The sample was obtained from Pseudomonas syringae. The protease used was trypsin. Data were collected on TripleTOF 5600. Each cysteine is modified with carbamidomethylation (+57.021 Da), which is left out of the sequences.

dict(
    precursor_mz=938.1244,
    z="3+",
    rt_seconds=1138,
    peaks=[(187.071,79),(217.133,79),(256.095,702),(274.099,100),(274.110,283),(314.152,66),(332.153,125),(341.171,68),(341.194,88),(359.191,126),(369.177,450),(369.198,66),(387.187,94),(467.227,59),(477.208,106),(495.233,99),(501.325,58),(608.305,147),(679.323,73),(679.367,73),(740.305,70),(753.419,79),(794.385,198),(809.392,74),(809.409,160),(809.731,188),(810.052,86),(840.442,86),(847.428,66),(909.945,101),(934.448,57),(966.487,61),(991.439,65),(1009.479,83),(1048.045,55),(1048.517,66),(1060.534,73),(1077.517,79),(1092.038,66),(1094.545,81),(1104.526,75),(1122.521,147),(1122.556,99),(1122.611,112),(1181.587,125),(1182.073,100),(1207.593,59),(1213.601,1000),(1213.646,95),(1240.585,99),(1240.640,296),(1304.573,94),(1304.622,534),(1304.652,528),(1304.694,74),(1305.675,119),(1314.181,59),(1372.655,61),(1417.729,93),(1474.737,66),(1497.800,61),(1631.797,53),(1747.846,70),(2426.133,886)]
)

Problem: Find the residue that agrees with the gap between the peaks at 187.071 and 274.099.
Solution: Difference 87.028, in line with serine (S) (residue mass 87.032).

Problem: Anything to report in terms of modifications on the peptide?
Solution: Yes, this peptide has oxidation on M17.

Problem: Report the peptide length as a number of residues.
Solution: Length: 26 residues.

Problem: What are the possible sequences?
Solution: DASIPFSYIADASGIPM(ox)GYSHDIQLK
Match probability: 99%

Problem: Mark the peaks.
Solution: 187.071 b2 | 256.095 b3-H2O | 274.099 b3 | 359.191 a4 | 369.177 b4-H2O | 387.187 b4 | 608.305 PFSYI internal | 753.419 y6 | 840.442 y7 | 909.945 y17++ | 966.487 y18++ | 1060.534 y9 | 1181.587 y22-CH4SO++ | 1207.593 y10 | 1213.601 y22++ | 1304.622 y11 | 1304.652 y24-H2O++ | 1417.729 y12 | 1474.737 y13 | 1747.846 y16 | 2426.133 y22

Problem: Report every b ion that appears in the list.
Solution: b2, b3 and b4.